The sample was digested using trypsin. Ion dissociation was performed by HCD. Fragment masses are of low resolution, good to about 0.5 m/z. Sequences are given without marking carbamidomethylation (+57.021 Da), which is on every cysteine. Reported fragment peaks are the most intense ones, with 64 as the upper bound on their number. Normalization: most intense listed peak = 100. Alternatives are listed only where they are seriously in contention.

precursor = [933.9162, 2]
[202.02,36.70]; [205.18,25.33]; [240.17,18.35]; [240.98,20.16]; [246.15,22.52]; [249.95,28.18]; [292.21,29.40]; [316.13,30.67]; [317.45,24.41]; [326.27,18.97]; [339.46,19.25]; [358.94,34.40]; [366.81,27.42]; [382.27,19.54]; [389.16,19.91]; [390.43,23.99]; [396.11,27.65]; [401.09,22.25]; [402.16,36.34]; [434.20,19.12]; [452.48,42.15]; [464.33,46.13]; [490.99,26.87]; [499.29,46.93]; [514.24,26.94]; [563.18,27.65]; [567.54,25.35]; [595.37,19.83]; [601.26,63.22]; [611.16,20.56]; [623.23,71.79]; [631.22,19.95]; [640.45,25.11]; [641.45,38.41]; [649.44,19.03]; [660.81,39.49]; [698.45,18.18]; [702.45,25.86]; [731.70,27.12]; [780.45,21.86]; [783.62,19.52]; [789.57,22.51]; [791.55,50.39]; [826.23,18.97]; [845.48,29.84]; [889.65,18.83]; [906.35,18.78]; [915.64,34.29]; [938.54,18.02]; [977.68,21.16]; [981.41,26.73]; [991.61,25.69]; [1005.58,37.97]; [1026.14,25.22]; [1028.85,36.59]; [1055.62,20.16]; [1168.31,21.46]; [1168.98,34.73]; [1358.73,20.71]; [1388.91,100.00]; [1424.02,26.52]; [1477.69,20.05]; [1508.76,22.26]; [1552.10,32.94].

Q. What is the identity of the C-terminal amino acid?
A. Arginine, i.e. R.

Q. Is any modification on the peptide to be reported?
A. No, nothing to report.

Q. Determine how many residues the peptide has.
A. It has 16 residues.

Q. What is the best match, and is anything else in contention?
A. SNNYGYYVDSSNNTLR
Match probability: 99%

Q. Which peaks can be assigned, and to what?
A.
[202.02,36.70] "b2"; [205.18,25.33] "unassigned"; [240.17,18.35] "unassigned"; [240.98,20.16] "unassigned"; [246.15,22.52] "unassigned"; [249.95,28.18] "unassigned"; [292.21,29.40] "unassigned"; [316.13,30.67] "b3"; [317.45,24.41] "unassigned"; [326.27,18.97] "unassigned"; [339.46,19.25] "unassigned"; [358.94,34.40] "unassigned"; [366.81,27.42] "unassigned"; [382.27,19.54] "unassigned"; [389.16,19.91] "y3"; [390.43,23.99] "unassigned"; [396.11,27.65] "unassigned"; [401.09,22.25] "unassigned"; [402.16,36.34] "unassigned"; [434.20,19.12] "unassigned"; [452.48,42.15] "unassigned"; [464.33,46.13] "unassigned"; [490.99,26.87] "unassigned"; [499.29,46.93] "unassigned"; [514.24,26.94] "unassigned"; [563.18,27.65] "unassigned"; [567.54,25.35] "unassigned"; [595.37,19.83] "unassigned"; [601.26,63.22] "unassigned"; [611.16,20.56] "unassigned"; [623.23,71.79] "unassigned"; [631.22,19.95] "unassigned"; [640.45,25.11] "unassigned"; [641.45,38.41] "unassigned"; [649.44,19.03] "unassigned"; [660.81,39.49] "unassigned"; [698.45,18.18] "unassigned"; [702.45,25.86] "unassigned"; [731.70,27.12] "unassigned"; [780.45,21.86] "unassigned"; [783.62,19.52] "unassigned"; [789.57,22.51] "unassigned"; [791.55,50.39] "y7"; [826.23,18.97] "unassigned"; [845.48,29.84] "b7-NH3"; [889.65,18.83] "unassigned"; [906.35,18.78] "y8"; [915.64,34.29] "unassigned"; [938.54,18.02] "unassigned"; [977.68,21.16] "unassigned"; [981.41,26.73] "unassigned"; [991.61,25.69] "unassigned"; [1005.58,37.97] "y9"; [1026.14,25.22] "unassigned"; [1028.85,36.59] "unassigned"; [1055.62,20.16] "unassigned"; [1168.31,21.46] "unassigned"; [1168.98,34.73] "y10"; [1358.73,20.71] "unassigned"; [1388.91,100.00] "y12"; [1424.02,26.52] "unassigned"; [1477.69,20.05] "unassigned"; [1508.76,22.26] "unassigned"; [1552.10,32.94] "y13".

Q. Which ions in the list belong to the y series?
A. y3, y7, y8, y9, y10, y12 and y13.

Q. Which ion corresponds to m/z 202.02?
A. What appears at m/z 202.02 is b2, namely the first 2 residues (SN), charge 1+.